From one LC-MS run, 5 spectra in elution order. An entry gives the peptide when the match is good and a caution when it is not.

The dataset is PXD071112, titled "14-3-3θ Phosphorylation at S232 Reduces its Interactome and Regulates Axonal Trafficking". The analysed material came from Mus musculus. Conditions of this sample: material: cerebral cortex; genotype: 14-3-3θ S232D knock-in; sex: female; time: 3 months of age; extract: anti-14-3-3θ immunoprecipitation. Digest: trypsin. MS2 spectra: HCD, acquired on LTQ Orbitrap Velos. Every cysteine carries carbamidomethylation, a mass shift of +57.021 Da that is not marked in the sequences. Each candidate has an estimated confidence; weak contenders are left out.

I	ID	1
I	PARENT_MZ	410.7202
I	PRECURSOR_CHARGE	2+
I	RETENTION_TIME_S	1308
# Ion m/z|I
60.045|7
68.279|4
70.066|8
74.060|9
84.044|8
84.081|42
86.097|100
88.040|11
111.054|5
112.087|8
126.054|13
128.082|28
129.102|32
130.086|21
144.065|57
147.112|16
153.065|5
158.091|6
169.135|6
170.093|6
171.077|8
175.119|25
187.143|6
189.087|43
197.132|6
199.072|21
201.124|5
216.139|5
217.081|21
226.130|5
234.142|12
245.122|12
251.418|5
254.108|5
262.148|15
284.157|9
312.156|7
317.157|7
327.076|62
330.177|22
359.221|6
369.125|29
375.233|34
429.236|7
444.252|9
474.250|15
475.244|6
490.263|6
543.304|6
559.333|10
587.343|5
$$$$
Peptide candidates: {"[+26.0157]-GLSKM[+15.9949]SR": 0.30}
Peak identities: 60.045 (immonium S) | 84.044 (b1) | 84.081 (immonium K-NH3) | 86.097 (immonium L/I) | 112.087 (immonium R-NH3) | 158.091 (y1-NH3) | 169.135 (a2) | 175.119 (y1) | 197.132 (b2) | 245.122 (y2-NH3) | 262.148 (y2) | 284.157 (b3)

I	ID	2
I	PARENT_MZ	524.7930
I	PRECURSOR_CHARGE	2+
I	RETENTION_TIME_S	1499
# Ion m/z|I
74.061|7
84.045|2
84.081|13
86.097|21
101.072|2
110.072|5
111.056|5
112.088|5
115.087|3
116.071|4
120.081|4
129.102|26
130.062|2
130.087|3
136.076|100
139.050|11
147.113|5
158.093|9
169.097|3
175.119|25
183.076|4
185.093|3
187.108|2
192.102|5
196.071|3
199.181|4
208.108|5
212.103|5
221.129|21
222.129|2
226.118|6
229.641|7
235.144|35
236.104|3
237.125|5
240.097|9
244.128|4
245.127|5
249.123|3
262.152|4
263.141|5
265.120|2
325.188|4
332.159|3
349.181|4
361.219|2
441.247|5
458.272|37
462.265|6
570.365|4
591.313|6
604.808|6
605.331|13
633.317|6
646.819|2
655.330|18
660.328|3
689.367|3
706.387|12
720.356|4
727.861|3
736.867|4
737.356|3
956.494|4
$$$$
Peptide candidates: {"[+26.0157]-GVLYQTVSR": 0.50}
Peak identities: 74.061 (immonium T) | 84.045 (b1) | 86.097 (immonium L/I) | 101.072 (immonium Q) | 112.088 (immonium R-NH3) | 136.076 (immonium Y) | 158.093 (y1-NH3) | 175.119 (y1) | 245.127 (y2-NH3) | 262.152 (y2) | 361.219 (y3) | 441.247 (b4-H2O) | 462.265 (y4)

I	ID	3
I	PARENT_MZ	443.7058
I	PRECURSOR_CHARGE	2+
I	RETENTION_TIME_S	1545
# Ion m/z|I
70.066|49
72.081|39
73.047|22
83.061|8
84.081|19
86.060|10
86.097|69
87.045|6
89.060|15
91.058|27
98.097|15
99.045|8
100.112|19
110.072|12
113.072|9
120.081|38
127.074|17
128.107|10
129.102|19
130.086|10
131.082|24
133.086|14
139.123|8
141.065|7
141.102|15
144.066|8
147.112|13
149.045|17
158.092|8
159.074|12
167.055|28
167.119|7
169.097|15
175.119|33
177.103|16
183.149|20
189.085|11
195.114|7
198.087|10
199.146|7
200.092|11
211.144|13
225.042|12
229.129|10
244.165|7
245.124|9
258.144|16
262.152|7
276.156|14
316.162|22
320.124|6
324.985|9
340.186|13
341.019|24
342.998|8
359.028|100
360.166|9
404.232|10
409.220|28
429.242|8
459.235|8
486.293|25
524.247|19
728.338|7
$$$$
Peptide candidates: {"ASGFDFSR": 0.99}
Theoretical neutral mass: 885.3981 Da | Precursor mass error: -1.2 ppm | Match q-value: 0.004
Peak identities: 120.081 (immonium F) | 131.082 (a2) | 141.065 (b2-H2O) | 158.092 (y1-NH3) | 159.074 (b2) | 175.119 (y1) | 198.087 (b3-H2O) | 245.124 (y2-NH3) | 262.152 (y2) | 409.220 (y3) | 524.247 (y4) | 728.338 (y6)

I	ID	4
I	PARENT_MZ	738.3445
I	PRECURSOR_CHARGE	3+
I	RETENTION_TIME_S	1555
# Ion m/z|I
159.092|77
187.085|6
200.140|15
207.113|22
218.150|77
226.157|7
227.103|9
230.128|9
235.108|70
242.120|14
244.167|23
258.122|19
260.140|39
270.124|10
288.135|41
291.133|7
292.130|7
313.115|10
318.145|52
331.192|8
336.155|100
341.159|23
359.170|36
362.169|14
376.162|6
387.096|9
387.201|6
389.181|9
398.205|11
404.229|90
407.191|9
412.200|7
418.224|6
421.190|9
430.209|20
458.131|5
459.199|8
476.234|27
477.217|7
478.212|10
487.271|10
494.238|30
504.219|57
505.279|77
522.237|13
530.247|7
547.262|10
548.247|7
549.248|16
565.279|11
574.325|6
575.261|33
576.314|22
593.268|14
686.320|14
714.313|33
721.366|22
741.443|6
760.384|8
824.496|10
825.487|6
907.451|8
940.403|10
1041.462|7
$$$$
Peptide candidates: {"M[+15.9949]S[-18.0106]ESAPLPETHQFGEGVSSPK": 0.10, "M[+15.9949]SES[-18.0106]APLPETHQFGEGVSSPK": 0.10, "M[+15.9949]SE[-18.0106]SAPLPETHQFGEGVSSPK": 0.05, "M[+15.9949]SESAPLPET[-18.0106]HQFGEGVSSPK": 0.05}
Same sequence; the site is what is uncertain.
Peak identities (top candidate): 226.157 (y2-H2O) | 244.167 (y2) | 331.192 (y3) | 418.224 (y4) | 574.325 (y6) | 686.320 (a7) | 714.313 (b7) | 760.384 (y8) | 907.451 (y9) | 940.403 (b9) | 1041.462 (b10)

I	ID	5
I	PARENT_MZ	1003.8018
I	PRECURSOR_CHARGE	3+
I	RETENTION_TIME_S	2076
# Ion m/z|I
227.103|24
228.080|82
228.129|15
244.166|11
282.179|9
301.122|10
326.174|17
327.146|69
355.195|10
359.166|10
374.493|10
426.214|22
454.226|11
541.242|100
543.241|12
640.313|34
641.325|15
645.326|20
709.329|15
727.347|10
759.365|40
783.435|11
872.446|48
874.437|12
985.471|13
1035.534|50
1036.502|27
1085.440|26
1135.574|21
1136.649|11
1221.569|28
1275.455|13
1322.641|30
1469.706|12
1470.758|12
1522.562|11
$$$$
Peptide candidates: unidentified